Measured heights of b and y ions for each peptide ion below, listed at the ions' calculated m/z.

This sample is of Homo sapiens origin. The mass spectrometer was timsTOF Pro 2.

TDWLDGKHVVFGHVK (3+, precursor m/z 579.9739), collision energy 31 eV
761.420 [100] y13^2; 686.398 [70] y6; 477.227 [60] b8^2; 922.526 [54] y8; 611.838 [41] y11^2
587.330 [40] y5; 668.380 [40] y12^2; 440.262 [32] y4; 246.181 [32] y2; 554.325 [32] y10^2
785.467 [31] y7; 678.341 [30] b12^2; 818.933 [28] y14^2; 746.870 [28] b13^2; 526.762 [26] b9^2
631.272 [26] b5; 403.161 [25] b3; 461.767 [25] y8^2; 796.404 [24] b14^2; 525.814 [23] y9^2
383.240 [22] y3; 1335.753 [22] y12; 576.296 [20] b10^2; 688.294 [20] b6; 516.245 [19] b4
816.389 [16] b7; 953.448 [15] b8; 1222.669 [14] y11; 1298.653 [14] b11; 1151.584 [12] b10
1050.621 [7] y9

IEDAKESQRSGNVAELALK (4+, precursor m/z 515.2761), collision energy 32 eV
751.402 [100] y14^2; 529.267 [81] b9^2; 644.398 [77] y6; 686.881 [66] y13^2; 260.197 [57] y2
572.783 [53] b10^2; 850.968 [53] y16^2; 331.234 [52] y3; 243.134 [52] b2; 686.336 [50] b6
707.850 [48] b13^2; 807.890 [44] b15^2; 658.315 [43] b12^2; 429.198 [43] b4; 444.318 [41] y4
579.336 [39] y11^2; 743.466 [35] y7; 815.450 [35] y15^2; 1144.559 [34] b10; 358.161 [26] b3
573.361 [20] y5; 601.294 [12] b11^2

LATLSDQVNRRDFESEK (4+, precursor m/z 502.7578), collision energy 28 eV
805.382 [100] y13^2; 761.866 [74] y12^2; 912.448 [53] y15^2; 704.352 [49] y11^2; 754.325 [49] y6
639.298 [38] y5; 861.924 [35] y14^2; 910.427 [14] y7; 601.319 [9] b6